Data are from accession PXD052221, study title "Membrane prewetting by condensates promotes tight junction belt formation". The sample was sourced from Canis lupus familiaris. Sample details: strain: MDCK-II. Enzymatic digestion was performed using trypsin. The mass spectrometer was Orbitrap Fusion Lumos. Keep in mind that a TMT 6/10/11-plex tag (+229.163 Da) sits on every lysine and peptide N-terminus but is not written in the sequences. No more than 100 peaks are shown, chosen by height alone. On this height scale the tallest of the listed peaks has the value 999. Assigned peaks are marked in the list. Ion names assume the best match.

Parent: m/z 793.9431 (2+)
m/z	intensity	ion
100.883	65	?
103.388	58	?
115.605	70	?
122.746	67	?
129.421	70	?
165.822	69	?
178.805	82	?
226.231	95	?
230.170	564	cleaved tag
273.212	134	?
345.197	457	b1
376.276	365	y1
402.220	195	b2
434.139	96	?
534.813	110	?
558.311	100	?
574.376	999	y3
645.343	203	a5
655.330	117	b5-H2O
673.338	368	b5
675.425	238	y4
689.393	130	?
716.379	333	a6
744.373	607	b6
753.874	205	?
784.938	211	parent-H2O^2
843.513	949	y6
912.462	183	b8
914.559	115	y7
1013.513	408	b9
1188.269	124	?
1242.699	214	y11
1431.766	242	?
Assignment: DGPSSAPATPTK (prob. 0.99)
Molecular formula: C63[13C]8H117N15[15N]2O23; Theoretical neutral mass: 1585.8717 Da; Mass error: -0.1 ppm; Share of listed intensity explained: 79%; Bonds covered: 7 of 11; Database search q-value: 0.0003; Protein match: Deubiquitinating protein VCPIP1 (VCPIP1, A0A8C0Z3D8); Protein positions: 752-763; Taxon: Canis lupus; Observed mass: 1585.872 Da; Residues whose order the peaks leave open: P3-S5, P7-A8, P10-T11